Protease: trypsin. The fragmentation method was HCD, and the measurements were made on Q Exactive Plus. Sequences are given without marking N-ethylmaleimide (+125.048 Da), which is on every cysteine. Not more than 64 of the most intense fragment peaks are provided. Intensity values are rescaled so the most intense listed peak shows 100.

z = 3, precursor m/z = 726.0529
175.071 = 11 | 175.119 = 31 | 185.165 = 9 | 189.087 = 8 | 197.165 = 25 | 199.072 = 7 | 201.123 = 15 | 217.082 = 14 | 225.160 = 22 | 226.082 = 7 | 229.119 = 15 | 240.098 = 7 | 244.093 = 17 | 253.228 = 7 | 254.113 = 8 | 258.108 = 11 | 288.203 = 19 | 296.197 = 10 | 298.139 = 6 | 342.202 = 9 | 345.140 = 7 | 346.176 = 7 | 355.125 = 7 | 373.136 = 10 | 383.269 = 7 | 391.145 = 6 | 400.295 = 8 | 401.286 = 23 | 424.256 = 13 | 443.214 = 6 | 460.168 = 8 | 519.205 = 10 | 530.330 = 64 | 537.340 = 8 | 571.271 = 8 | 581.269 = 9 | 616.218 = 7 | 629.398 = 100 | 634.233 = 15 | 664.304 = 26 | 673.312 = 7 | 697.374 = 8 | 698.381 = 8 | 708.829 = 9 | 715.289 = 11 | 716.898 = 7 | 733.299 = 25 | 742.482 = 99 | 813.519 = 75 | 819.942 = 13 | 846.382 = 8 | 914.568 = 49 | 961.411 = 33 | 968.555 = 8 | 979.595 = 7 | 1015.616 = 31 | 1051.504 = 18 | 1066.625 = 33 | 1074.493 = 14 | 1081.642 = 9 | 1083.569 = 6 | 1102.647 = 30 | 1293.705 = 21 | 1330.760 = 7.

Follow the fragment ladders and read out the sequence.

Precursor m/z = 726.0529, charge = 3+, neutral mass = 2175.137 Da.

y ions read from the C-terminal end; the starting point is water plus a proton (19.018):
y1 175.119: +156.101 = R
y2 288.203: +113.084 = L/I
y3 401.286: +113.083 = L/I
y4 530.330: +129.044 = E
y5 629.398: +99.068 = V
y6 742.482: +113.084 = L/I
y7 813.519: +71.037 = A
y8 914.568: +101.049 = T
y9 1015.616: +101.048 = T
y10 1102.647: +87.031 = S
y12 1330.760: +228.113 = tentatively D + L/I, or E + V, or M + P, order unknown
Spacing between the final y ion and MH+: 845.38 = a gap, left open

b series, N-terminal residue first, counted from a proton (1.007):
b2 175.071: +174.064 = tentatively S + S
b4 391.145: +216.074 = tentatively D + T, or E + S, order unknown
b5 519.205: +128.060 = Q
b6 634.233: +115.028 = D
b7 733.299: +99.066 = V
b8 846.382: +113.083 = L/I
b9 961.411: +115.029 = D
b10 1074.493: +113.082 = L/I

Partial sequence: <174.064><216.074>QDVLDLSTTALVELLR. L is written for L/I.

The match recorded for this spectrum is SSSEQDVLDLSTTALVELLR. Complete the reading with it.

- SS: calculated 174.064, observed 174.064
- SE: calculated 216.075, observed 216.074
Peptide mass: 2175.127 Da (calculated).

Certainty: confident, 99%
Annotation: 175.071: b2, 175.119: y1, 189.087: int ST, 199.072: int SE-H2O, 201.123: int LS, 217.082: int SE, 229.119: int LD, 240.098: int EQ-H2O, 244.093: b3-H2O, 258.108: int EQ, 288.203: y2, 342.202: int LDL, 345.140: int SEQ, 373.136: b4-H2O, 391.145: b4, 401.286: y3, 443.214: int DVLD, 460.168: int SEQD, 519.205: b5, 530.330: y4, 616.218: b6-H2O, 629.398: y5, 634.233: b6, 715.289: b7-H2O, 733.299: b7, 742.482: y6, 813.519: y7, 846.382: b8, 914.568: y8, 961.411: b9, 1015.616: y9, 1074.493: b10, 1102.647: y10, 1330.760: y12